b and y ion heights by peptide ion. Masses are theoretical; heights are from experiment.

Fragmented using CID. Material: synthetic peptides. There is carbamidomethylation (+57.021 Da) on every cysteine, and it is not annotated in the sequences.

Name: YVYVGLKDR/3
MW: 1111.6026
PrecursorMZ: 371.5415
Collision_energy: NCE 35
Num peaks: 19
175.119 3 y1
209.624 1 y3^2+
263.139 12 b2
266.166 1 y4^2+
290.146 1 y2
294.677 1 y5^2+
344.211 4 y6^2+
418.241 1 y3
425.743 100 y7^2+
426.202 100 b3
469.753 2 b8^2+
475.277 20 y8^2+
525.271 1 b4
531.325 1 y4
582.292 1 b5
588.346 1 y5
687.415 1 y6
695.376 1 b6
823.471 1 b7

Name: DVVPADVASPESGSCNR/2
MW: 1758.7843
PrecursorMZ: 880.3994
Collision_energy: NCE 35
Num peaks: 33
289.162 1 y2
314.171 2 b3
411.224 1 b4
449.193 1 y3
482.261 1 b5
536.225 1 y4
582.259 1 y11^2+
593.246 2 y5
597.288 2 b6
639.773 1 y12^2+
680.278 3 y6
696.356 5 b7
723.818 100 y14^2+
767.393 9 b8
773.352 12 y15^2+
809.321 1 y7
822.886 1 y16^2+
854.425 13 b9
906.373 21 y8
951.478 1 b10
993.405 18 y9
1064.443 12 y10
1080.521 2 b11
1163.511 3 y11
1167.553 1 b12
1224.574 1 b13
1278.538 2 y12
1311.606 1 b14
1349.575 1 y13
1446.628 9 y14
1471.637 1 b15
1545.696 1 y15
1585.680 1 b16

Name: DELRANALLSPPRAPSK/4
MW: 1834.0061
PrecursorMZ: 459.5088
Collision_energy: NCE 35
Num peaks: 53
147.113 1 y1
166.102 1 y3^2+
219.134 1 y6^3+
234.145 1 y2
245.077 27 b2
251.485 1 y7^3+
257.635 2 b4^2+
280.496 1 y8^3+
293.153 1 b5^2+
318.191 6 y9^3+
328.198 2 y6^2+
331.198 1 y3
350.175 8 b6^2+
355.885 14 y10^3+
358.161 3 b3
376.724 39 y7^2+
379.564 2 y11^3+
385.693 24 b7^2+
402.235 2 y4
417.579 2 y12^3+
420.240 76 y8^2+
441.258 10 y13^3+
442.235 17 b8^2+
476.782 100 y9^2+
478.600 1 b13^3+
493.291 38 y14^3+
498.777 4 b9^2+
502.279 1 b14^3+
514.262 5 b4
530.986 3 y15^3+
533.324 31 y10^2+
542.293 2 b10^2+
558.336 3 y5
563.641 2 b16^3+
568.843 15 y11^2+
574.000 3 y16^3+
585.299 4 b5
625.864 3 y12^2+
639.346 2 b12^2+
655.389 1 y6
661.383 5 y13^2+
699.342 3 b6
717.397 1 b13^2+
739.434 1 y14^2+
752.441 8 y7
770.379 19 b7
801.442 1 b15^2+
839.473 1 y8
860.497 1 y16^2+
883.463 4 b8
952.557 1 y9
996.547 1 b9
1065.641 1 y10

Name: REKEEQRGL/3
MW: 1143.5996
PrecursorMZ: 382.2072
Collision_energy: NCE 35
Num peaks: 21
132.102 5 y1
173.116 1 y3^2+
189.123 9 y2
237.145 1 y4^2+
272.148 33 b4^2+
286.151 47 b2
301.666 10 y5^2+
336.669 15 b5^2+
366.188 2 y6^2+
400.698 20 b6^2+
414.246 50 b3
430.235 12 y7^2+
473.283 100 y4
478.749 19 b7^2+
494.757 2 y8^2+
507.260 22 b8^2+
543.289 41 b4
602.326 44 y5
672.331 1 b5
731.368 13 y6
859.463 1 y7